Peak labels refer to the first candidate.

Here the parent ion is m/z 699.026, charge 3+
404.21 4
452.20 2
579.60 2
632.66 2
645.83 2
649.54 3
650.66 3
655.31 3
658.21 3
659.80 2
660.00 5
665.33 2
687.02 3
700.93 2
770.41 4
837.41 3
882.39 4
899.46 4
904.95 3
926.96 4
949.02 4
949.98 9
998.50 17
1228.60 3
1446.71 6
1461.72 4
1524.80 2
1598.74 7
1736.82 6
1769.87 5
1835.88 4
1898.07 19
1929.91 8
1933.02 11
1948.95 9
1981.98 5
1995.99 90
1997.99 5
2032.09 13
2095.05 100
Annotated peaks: y6 (770.41), y7 (899.46), y15 (1769.87), y16++ (949.98), y17 (1995.99), y17++ (998.50), b16 (1835.88), b17 (1948.95), precursor (2095.05), int PEARPN (665.33)
Rank 1: VPEARPNSM[+15.9949]VVEHPEFLK (0.90)
PTMs: oxidation on M9 | Molecular formula: C93H147N25O28S | Monoisotopic mass: 2094.0568 Da | Backbone bonds with an ion: 7 of 17 | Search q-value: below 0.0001 | Protein match: Gelsolin (GSN, P06396) | Protein's organism: Homo sapiens | Observed mass: 2094.056 Da

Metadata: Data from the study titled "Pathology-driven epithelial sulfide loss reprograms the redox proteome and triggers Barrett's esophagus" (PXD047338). The sample material stems from Homo sapiens. The digestion used trypsin. Spectra from timsTOF Pro 2.